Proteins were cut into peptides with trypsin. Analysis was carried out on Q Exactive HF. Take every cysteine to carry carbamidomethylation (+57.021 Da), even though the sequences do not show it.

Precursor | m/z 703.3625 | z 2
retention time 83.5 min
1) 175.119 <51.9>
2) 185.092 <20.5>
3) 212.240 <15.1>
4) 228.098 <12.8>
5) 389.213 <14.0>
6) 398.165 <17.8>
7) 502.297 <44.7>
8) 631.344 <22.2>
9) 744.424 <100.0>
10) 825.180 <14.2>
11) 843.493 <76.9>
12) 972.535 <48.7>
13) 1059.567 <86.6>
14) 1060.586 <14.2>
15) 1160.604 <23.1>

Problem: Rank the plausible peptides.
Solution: SGTTSEVLELVDR (99%)

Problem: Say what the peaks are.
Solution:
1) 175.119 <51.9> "y1"
2) 185.092 <20.5> "?"
3) 212.240 <15.1> "?"
4) 228.098 <12.8> "b3-H2O"
5) 389.213 <14.0> "y3"
6) 398.165 <17.8> "?"
7) 502.297 <44.7> "y4"
8) 631.344 <22.2> "y5"
9) 744.424 <100.0> "y6"
10) 825.180 <14.2> "?"
11) 843.493 <76.9> "y7"
12) 972.535 <48.7> "y8"
13) 1059.567 <86.6> "y9"
14) 1060.586 <14.2> "?"
15) 1160.604 <23.1> "y10"

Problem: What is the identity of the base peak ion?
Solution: The peak at m/z 744.424 comes from y6, that is, the last 6 residues (LELVDR), charge 1+.